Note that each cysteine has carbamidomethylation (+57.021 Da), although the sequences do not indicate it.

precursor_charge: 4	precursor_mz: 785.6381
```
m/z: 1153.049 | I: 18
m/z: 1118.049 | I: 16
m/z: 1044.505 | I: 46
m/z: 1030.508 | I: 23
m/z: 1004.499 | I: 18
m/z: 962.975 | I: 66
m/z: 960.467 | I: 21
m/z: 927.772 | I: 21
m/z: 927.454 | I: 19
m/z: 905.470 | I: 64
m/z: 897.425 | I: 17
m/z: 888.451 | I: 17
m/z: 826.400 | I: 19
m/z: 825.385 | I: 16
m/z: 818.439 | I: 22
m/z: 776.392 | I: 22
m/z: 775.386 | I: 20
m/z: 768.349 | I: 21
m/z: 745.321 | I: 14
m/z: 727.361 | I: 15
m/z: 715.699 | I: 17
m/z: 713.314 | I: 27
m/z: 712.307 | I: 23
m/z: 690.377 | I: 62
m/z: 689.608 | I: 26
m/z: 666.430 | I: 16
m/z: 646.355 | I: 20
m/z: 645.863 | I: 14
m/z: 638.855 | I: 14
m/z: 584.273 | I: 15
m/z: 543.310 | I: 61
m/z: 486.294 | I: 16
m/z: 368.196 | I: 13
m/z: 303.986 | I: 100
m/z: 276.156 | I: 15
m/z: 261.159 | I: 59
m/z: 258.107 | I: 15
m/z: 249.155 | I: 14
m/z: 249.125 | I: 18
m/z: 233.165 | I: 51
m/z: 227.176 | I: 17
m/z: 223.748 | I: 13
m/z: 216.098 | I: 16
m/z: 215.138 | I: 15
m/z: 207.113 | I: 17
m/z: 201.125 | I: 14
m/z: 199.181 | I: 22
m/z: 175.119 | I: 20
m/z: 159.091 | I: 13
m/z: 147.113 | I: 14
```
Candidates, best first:
1) IFVGGLKDDIEDEHLQDYFSQFGPIEK (good)
Mods: none | Chemical formula: C144H211N33O46 | Calculated mass: 3138.5186 Da | Precursor mass error: +1.5 ppm | Intensity explained: 47% | Protein match: Heterogeneous nuclear ribonucleoprotein A0,-like (hnrnpa0l, Q7ZU48) | Observed mass: 3138.523 Da | Stretches of unproven order: I1-F2, G4-D17, P24-I25
Peak annotations:
ion	m/z
b_17(2+)	962.975
y_8	905.470
y_6	690.377
y_5	543.310
b_2	261.159
a_2	233.165
b_18(2+)	1044.505
y_7	818.439
y_25(3+)	960.467
y_24(3+)	927.454
b_20-NH3(2+)	1153.049
y_8-NH3	888.451
b_19(2+)	1118.049
y_4	486.294
int. SQ	216.098
y_2	276.156
y_1	147.113

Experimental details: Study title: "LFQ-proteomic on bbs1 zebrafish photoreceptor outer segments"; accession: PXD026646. The biological source of the sample is Danio rerio. Experimental condition: material: photoreceptor outer segments (retina); genotype: bbs1 knockout; time: adult, 5 months; extract: sucrose gradient enriched outer segments. The proteins underwent trypsin digestion. Instrument: Q Exactive HF, HCD.